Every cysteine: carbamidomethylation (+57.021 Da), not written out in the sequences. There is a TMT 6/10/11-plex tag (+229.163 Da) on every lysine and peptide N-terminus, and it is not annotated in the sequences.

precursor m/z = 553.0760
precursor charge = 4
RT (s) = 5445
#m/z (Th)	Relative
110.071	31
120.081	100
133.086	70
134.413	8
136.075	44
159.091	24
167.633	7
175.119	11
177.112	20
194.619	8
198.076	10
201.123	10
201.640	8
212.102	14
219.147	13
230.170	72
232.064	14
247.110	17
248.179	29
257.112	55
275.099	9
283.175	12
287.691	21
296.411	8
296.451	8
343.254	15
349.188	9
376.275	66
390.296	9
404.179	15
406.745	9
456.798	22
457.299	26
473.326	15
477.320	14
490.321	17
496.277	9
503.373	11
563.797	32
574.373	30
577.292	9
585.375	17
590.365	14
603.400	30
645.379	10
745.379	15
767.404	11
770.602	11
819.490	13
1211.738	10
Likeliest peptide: LLEPHCFPLSLVPTK (0.99)
Modified residues: only the fixed ones
Chemical formula: C98[13C]8H171N21[15N]2O25S
Calculated monoisotopic mass: 2208.2746 Da
Share of listed intensity explained: 39%
Source protein: Complement component C7 (C7, Q29RQ1)
Protein positions: 555-569
Organism: Bos taurus
Annotation:
  110.07 imm. H
  120.08 imm. F
  230.17 cleaved tag
  287.69 y3++
  343.25 b1
  376.28 y1
  477.32 y2
  563.80 b7++
  574.37 y3
  585.38 b3
  819.49 b5

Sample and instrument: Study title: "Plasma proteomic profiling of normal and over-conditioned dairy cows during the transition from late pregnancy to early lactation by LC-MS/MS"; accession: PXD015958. Species sampled: Bos taurus. Peptides were produced with trypsin as the protease. Spectra were acquired on Q Exactive Plus.